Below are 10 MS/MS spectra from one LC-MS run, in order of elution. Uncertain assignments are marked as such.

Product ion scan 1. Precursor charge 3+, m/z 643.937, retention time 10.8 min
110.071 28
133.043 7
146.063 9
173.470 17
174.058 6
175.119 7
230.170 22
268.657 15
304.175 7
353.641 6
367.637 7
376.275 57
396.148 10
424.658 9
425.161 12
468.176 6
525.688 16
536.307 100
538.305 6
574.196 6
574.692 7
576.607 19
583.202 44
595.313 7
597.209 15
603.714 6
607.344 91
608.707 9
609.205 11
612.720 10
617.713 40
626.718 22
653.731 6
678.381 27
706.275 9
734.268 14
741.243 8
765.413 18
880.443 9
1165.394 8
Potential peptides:
* [+42.0106]-MNHGDHGGSDDSAAC[+57.0215]K[+229.1629], probability 99%
Organism: Chaetomium thermophilum
Order not fixed by the main ion series: N2-H3, G4-D5
Peak assignments:
536.307	y2
607.344	y3
376.275	y1
583.202	b11^2+
617.713	b12-H2O^2+
110.071	imm. H
678.381	y4
230.170	whole tag
626.718	b12^2+
765.413	y5
525.688	b10^2+
597.209	b5
268.657	y2^2+
734.268	b6
425.161	b3
396.148	b7^2+
424.658	b8^2+
706.275	a6
880.443	y6
146.063	a1
1165.394	b11
367.637	b6^2+
133.043	imm. C(cam)
574.692	b11-NH3^2+
304.175	y3^2+
468.176	b9^2+
574.196	b11-H2O^2+
174.058	b1

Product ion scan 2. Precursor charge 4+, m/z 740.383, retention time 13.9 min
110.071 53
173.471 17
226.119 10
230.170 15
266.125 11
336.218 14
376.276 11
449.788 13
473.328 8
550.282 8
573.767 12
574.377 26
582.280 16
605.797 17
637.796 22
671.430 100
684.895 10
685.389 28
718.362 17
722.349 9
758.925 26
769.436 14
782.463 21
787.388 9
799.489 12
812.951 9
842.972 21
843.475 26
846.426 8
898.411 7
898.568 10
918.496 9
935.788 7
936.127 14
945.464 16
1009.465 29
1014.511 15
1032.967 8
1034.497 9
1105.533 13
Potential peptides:
* [+229.1629]-QMGM[+15.9949]TSQHQPAPQQQHVQPPTK[+229.1629], probability 50%
* [+229.1629]-QM[+15.9949]GMTSQHQPAPQQQHVQPPTK[+229.1629], probability 40%
Organism: Chaetomium thermophilum
Peak assignments under the best match:
671.430	y4
110.071	imm. H
1009.465	b7
574.377	y3
843.475	y13^2+ isotope
758.925	y11^2+
637.796	b9^2+
842.972	y13^2+
782.463	y5-NH3
718.362	internal-PQQQHV
945.464	b7-CH4SO
230.170	whole tag
336.218	y4^2+
799.489	y5
573.767	b8^2+
376.276	y1
266.125	internal-QH
226.119	internal-QP

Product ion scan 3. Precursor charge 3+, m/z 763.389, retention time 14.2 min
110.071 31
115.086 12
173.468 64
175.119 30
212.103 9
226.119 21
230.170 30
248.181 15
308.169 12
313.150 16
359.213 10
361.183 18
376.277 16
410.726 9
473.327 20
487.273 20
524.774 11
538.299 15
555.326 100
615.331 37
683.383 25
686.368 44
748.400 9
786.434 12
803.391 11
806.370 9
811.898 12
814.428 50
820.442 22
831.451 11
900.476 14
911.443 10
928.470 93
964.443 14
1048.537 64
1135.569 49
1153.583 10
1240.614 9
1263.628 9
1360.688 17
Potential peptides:
* [+229.1629]-EQQAQNPQSPMHQPPSVR, probability 99%
Organism: Chaetomium thermophilum
Order not fixed by the main ion series: P10-M11, P14-V17
Peak assignments:
555.326	y5
928.470	b6
1048.537	y9
814.428	b5
1135.569	y10
686.368	b4
615.331	b3
110.071	imm. H
175.119	y1
230.170	whole tag
683.383	y6
820.442	y7
226.119	internal-PQ
487.273	b2
1360.688	y12
313.150	internal-PQS
538.299	y5-NH3
900.476	a6
786.434	a5
524.774	y9^2+
803.391	b12^2+
359.213	b1
911.443	b6-NH3
1153.583	b8
410.726	y7^2+
1240.614	b9
212.103	internal-NP
1263.628	y11

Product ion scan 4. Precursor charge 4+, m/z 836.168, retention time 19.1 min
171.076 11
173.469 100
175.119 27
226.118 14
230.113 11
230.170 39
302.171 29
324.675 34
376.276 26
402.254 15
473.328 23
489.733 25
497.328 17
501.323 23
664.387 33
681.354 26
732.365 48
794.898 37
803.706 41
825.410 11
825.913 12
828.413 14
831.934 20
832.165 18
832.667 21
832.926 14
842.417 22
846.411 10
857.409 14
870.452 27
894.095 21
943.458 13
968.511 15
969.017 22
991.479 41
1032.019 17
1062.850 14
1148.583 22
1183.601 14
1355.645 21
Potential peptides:
* [+229.1629]-TAVYPSGQNGRPPPSPVLGSGDNTDTESRR, probability 90%
Organism: Chaetomium thermophilum
Order not fixed by the main ion series: T1-A2, P5-N9, G10-R11, P12-D22, N23-D25, T26-R29
Peak assignments:
732.365	y21^3+
991.479	y19^2+
230.170	whole tag
324.675	y5^2+
664.387	b4
175.119	y1
489.733	y8^2+
473.328	a3
501.323	b3
402.254	b2
846.411	y7-H2O

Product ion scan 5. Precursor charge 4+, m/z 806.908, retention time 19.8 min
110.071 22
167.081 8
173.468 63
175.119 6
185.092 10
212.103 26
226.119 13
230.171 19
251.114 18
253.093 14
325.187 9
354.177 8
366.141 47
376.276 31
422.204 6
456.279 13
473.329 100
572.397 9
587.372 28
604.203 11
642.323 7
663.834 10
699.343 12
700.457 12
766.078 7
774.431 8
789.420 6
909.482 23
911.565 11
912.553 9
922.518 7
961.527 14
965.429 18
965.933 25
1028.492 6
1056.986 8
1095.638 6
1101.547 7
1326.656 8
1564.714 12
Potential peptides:
* [+42.0106]-AHDPGTVRPQPQPSSC[+57.0215]GDISPSPNINPK[+229.1629], probability 90%
Organism: Chaetomium thermophilum
Order not fixed by the main ion series: A1-H2, P4-Q10, P11-Q12, P13-D18, I19-S20, P21-S22, P23-N24
Peak assignments:
473.329	y2
366.141	b3
376.276	y1
587.372	y3
212.103	internal-PN
965.933	b18^2+ isotope
110.071	imm. H
230.171	whole tag
965.429	b18^2+
251.114	b2
253.093	internal-HD
456.279	y6^2+
226.119	internal-PQ
700.457	y4
604.203	internal-PSSC[+57.0215]GD
185.092	internal-PS
663.834	b12^2+
325.187	internal-PNI
354.177	internal-QPQ
1326.656	b12
167.081	internal-PS-H2O
1101.547	b10
1095.638	y8

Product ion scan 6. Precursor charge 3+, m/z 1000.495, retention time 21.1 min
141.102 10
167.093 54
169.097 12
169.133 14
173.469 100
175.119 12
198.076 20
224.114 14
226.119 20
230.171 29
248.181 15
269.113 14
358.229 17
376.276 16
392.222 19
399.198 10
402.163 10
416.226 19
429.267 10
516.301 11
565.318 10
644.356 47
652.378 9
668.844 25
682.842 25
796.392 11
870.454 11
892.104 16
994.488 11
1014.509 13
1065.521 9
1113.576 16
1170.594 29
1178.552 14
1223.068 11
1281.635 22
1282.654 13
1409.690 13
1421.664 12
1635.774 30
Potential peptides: no peptide assigned

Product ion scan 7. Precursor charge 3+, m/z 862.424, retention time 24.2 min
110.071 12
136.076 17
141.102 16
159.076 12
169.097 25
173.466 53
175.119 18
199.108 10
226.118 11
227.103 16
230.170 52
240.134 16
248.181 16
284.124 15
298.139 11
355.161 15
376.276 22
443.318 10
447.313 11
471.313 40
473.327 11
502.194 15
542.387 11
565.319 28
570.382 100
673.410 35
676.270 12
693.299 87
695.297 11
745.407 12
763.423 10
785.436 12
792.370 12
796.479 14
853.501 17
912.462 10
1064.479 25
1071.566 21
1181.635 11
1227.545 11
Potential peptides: unknown

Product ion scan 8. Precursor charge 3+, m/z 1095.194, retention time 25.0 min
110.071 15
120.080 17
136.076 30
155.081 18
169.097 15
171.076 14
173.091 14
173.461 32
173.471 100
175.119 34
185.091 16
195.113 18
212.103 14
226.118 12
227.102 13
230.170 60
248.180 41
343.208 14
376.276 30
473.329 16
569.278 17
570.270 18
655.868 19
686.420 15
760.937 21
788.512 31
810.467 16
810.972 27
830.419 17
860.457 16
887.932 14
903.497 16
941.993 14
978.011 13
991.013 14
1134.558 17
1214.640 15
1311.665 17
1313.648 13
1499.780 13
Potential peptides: no confident match

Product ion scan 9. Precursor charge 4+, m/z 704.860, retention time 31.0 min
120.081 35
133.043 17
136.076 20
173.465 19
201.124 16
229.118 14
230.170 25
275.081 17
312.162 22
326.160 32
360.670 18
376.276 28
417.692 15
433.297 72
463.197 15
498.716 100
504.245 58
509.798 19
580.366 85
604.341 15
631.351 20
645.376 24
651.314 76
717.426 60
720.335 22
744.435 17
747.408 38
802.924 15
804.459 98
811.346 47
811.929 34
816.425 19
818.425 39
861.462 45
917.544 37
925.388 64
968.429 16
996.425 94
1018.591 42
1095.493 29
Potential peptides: no confident match

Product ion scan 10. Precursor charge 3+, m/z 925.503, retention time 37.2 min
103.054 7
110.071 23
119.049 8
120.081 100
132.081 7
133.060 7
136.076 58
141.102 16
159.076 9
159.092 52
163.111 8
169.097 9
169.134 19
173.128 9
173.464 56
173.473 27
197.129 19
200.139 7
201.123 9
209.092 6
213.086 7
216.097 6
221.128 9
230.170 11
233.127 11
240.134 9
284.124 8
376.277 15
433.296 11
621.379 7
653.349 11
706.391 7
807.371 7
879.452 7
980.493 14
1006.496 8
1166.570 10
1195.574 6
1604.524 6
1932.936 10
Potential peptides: no reliable match

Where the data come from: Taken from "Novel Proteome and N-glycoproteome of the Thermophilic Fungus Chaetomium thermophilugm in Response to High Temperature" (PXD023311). The sample derives from Thermochaetoides thermophila. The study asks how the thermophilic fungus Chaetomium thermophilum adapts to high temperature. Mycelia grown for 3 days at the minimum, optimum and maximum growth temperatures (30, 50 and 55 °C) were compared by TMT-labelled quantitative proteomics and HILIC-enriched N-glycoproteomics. Protein cleavage by trypsin. How were the spectra acquired? On Q Exactive Plus, using HCD.